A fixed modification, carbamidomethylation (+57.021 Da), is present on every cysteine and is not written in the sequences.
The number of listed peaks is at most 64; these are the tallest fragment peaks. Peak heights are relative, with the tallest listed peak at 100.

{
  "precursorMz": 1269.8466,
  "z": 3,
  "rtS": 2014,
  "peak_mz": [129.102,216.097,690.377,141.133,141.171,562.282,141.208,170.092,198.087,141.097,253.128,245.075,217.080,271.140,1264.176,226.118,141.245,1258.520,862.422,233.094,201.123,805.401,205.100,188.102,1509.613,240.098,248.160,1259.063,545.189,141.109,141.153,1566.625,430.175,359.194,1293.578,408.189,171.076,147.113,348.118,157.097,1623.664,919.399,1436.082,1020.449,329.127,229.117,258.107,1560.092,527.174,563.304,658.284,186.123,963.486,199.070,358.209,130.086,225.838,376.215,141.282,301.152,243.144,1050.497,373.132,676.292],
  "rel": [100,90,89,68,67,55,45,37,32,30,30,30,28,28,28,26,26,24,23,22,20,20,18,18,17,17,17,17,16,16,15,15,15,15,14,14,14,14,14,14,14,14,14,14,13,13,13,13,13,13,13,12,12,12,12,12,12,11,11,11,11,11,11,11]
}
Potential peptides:
1) GGTMTDLDEQEDESMETTGKDEDENSTGN[Deamidated]KGEQTK, 90%
Monoisotopic mass: 3806.5378 Da
Precursor error: -5.2 ppm
Explained intensity: 61%
Measured neutral mass: 3806.518 Da
Peak annotations: 147.113 y1 +K, 248.160 y2 +T, 376.215 y3 +Q, 562.282 y5 +GE, 690.377 y6 +K, 805.401 y7 +N[Deamidated], 862.422 y8 +G, 963.486 y9 +T, 1050.497 y10 +S, 1293.578 y12 +EN, 919.399 y17++, 1020.449 y19++ +TT, 1258.520 y23++, 1566.625 y28++, 216.097 b3 +GGT, 676.292 b7, 129.102 y1-H2O, 130.086 y1-NH3, 358.209 y3-H2O, 359.194 y3-NH3, 1436.082 y26-NH3++, 198.087 b3-H2O, 329.127 b4-H2O, 430.175 b5-H2O, 658.284 b7-H2O, 188.102 a3, 1264.176 parent-NH3+++, 186.123 int. GK, 199.070 int. TD-H2O, 201.123 int. DL-CO, 205.100 int. TM-CO, 217.080 int. TD, 229.117 int. DL, 233.094 int. TM, 240.098 int. EQ-H2O, 245.075 int. DE, 258.107 int. EQ, 348.118 int. MTD, 373.132 int. DEQ

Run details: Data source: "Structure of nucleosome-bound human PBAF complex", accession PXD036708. Organism: Homo sapiens. Sample conditions: strain: Expi293F; material: purified recombinant PBAF complex bound to acetylated nucleosome; treatment: DSS cross-linking with ADP-BeF3. The peptides come from proteins digested with trypsin. Instrument = Q Exactive; fragmentation = HCD.